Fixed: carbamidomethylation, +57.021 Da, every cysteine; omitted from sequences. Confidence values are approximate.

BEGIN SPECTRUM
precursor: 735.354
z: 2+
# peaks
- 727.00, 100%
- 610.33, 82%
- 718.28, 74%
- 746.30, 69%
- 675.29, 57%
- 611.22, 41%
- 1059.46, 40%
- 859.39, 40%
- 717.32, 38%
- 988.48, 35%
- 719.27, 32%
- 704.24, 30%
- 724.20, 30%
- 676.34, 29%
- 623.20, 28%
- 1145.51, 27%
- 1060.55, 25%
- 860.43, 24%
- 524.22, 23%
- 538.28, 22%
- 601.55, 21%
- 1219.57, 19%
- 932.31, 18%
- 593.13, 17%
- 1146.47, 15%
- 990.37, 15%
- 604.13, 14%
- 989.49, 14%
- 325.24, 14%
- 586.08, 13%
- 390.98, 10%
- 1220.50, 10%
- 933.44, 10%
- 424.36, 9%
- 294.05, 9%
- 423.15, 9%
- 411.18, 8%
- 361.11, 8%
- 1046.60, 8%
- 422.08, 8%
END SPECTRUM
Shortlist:
#1 SYCAEIAHNVSSK(+4.03) (high)
Elemental formula: C61H92[2H]4N18O22S
Monoisotopic mass: 1468.6918 Da
Matched intensity: 57%
Bond coverage: 9 of 12
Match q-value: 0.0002
Source protein: Large ribosomal subunit protein eL32 (RPL32, P62910)
Residues: 94-106
Observed mass: 1468.693 Da
Residues whose order the peaks leave open: S1-Y2, S11-K13
Fragment annotation: y11^2+ at 610.33, y7 at 746.30, y6 at 675.29, y10 at 1059.46, y8 at 859.39, y9 at 988.48, b6 at 724.20, y6 isotope at 676.34, b10 at 1145.51, y10 isotope at 1060.55, y8 isotope at 860.43, y5 at 538.28, y11 at 1219.57, b8 at 932.31, b5-H2O at 593.13, b10 isotope at 1146.47, y9 isotope at 989.49, y3 at 325.24, y11 isotope at 1220.50, b8 isotope at 933.44, y4 at 424.36, b3 at 411.18, b9 at 1046.60

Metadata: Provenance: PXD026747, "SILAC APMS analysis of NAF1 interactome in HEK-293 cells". Origin (species): Homo sapiens. Affinity purification of GFP-tagged H/ACA RNP proteins (NAF1, NHP2, GAR1) from inducible HEK293 cells with SILAC labelling against control cells without the tagged protein. The aim is to map the interactome and the assembly intermediates of box H/ACA RNPs. Sample conditions: strain: Flp-In T-REx 293; material: cells; time: 3 h induction. Proteolytic enzyme: trypsin. What were the spectra measured on? LTQ Orbitrap Elite. Fragments were measured at unit resolution, so match them within 0.5 m/z.